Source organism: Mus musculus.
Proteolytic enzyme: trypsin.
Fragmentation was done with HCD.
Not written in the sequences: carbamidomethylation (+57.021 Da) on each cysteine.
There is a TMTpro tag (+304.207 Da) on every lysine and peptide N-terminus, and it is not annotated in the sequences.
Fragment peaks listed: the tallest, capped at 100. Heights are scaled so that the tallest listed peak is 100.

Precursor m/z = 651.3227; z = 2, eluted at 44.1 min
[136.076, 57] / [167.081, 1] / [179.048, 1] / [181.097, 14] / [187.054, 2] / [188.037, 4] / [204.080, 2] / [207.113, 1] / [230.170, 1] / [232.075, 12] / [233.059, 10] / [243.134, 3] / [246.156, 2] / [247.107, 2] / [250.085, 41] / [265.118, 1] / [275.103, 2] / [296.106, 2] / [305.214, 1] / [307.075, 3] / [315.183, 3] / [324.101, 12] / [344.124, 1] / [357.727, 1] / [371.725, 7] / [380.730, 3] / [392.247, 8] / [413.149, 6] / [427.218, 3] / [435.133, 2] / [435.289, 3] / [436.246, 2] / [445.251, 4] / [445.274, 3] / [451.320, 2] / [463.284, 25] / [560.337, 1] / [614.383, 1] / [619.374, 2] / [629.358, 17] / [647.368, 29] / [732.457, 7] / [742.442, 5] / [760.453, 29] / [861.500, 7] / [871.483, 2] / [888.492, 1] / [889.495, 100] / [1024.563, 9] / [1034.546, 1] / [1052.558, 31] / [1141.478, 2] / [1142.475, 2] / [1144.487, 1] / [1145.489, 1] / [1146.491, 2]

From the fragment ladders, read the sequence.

Precursor m/z = 651.3227, charge = 2+, neutral mass = 1300.631 Da.

b ladder, read from the N-terminal end, beginning with a proton (1.007):
b1 392.247: +391.240 = S with the terminal +304.21
b2 463.284: +71.037 = A
b3 560.337: +97.053 = P
b4 647.368: +87.031 = S
b5 760.453: +113.085 = L/I
b6 889.495: +129.042 = E
b7 1052.558: +163.063 = Y
Remaining mass between the last b ion and MH+ - H2O: 231.07 = a mass that would fit A + C(+57.02)

So far the sequence reads SAPSLEY<gap 231.07>, with masses in place of the unread parts. I and L are not distinguished.

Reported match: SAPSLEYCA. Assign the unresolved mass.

- C[Carbamidomethyl]A: calculated 231.068, observed 231.07
Calculated mass 1300.629 Da; observed 1300.631 Da.

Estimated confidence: high
Peak identities: 889.495 is b6 | 136.076 is Y immonium | 250.085 is y2 | 1052.558 is b7 | 760.453 is b5 | 647.368 is b4 | 463.284 is b2 | 629.358 is b4-H2O | 324.101 is int YC | 232.075 is y2-H2O | 1024.563 is a7 | 392.247 is b1 | 861.500 is a6 | 732.457 is a5 | 413.149 is y3 | 742.442 is b5-H2O | 243.134 is int LE | 427.218 is int PSLE | 445.274 is b2-H2O | 435.289 is a2 | 296.106 is int YC-CO | 871.483 is b6-H2O | 619.374 is a4 | 1034.546 is b7-H2O | 305.214 is cleaved tag | 560.337 is b3